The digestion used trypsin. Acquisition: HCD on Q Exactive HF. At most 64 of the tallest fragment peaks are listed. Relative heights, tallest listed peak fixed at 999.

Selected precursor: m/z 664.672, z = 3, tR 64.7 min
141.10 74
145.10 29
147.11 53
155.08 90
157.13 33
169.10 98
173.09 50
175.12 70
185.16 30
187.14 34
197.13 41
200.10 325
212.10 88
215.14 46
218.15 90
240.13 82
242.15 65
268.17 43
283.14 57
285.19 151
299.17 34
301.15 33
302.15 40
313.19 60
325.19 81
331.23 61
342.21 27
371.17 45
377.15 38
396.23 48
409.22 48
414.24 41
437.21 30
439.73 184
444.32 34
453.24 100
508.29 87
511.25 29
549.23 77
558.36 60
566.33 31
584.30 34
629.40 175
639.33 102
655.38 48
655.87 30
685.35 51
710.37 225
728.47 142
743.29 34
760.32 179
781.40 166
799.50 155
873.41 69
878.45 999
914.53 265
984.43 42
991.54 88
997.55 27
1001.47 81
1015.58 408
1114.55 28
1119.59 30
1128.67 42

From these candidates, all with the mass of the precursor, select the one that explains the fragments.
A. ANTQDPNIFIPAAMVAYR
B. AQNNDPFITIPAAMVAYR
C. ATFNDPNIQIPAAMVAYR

C = ATFNDPNIQIPAAMVAYR.

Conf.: 0.99
Fragment matches:
175.12	y1
409.22	y3
508.29	y4
639.33	y5
710.37	y6
781.40	y7
878.45	y8
439.73	y8(2+)
991.54	y9
1119.59	y10
173.09	b2
549.23	b5
760.32	b7
873.41	b8
1001.47	b9
1114.55	b10
155.08	b2-H2O
302.15	b3-H2O
743.29	b7-NH3
984.43	b9-NH3
145.10	a2
141.10	PA-CO internal
169.10	PA internal
212.10	PN internal
240.13	PAA internal
242.15	IQ internal
325.19	PNI internal
371.17	PAAM internal
377.15	FND internal
453.24	PNIQ internal
566.33	PNIQI internal
Likely co-fragmented peptide: AGALTDAVANIIAK, 2+, precursor 664.38. Ions: y1 147.11, b3 200.10, y2 218.15, b4 313.19, y3 331.23, y4 444.32, y5 558.36, y6 629.40, y7 728.47, y8 799.50, y9 914.53, y10 1015.58, y11 1128.67